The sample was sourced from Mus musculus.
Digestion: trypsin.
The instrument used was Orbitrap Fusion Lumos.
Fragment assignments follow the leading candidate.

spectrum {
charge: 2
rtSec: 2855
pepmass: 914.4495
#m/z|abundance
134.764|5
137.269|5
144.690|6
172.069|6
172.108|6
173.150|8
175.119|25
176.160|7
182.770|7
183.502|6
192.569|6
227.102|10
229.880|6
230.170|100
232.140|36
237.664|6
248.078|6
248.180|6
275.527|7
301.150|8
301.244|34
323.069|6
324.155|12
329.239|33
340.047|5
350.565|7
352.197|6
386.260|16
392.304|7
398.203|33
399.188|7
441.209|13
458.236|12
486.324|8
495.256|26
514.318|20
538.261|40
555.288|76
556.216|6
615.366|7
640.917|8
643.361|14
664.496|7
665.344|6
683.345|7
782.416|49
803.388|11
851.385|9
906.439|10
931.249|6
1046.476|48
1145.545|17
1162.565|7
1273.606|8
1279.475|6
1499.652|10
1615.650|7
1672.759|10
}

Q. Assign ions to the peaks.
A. {"230.17": "whole tag", "555.29": "y5", "782.42": "y7", "1046.48": "b7", "538.26": "y5-NH3", "232.14": "y2", "301.24": "a1", "329.24": "b1", "175.12": "y1", "514.32": "b3", "1145.55": "b8", "386.26": "b2", "643.36": "b4", "441.21": "y4-NH3", "324.16": "int(PPE)", "458.24": "y4", "803.39": "b5", "227.10": "int(PE)", "1499.65": "y13", "1273.61": "b9", "486.32": "a3", "615.37": "a4", "683.35": "y6"}

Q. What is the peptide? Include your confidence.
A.
1. [TMT6plex]-VGQEC[Carbamidomethyl]QDVQPPEGR (very strong)

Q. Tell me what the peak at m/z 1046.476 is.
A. The ion b7 accounts for m/z 1046.476: the first 7 residues (VGQECQD), charge 1+.

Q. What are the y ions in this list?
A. y1, y2, y4, y5, y6, y7 and y13.

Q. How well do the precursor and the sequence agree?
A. Calculated m/z: 914.4465; error: +3.3 ppm.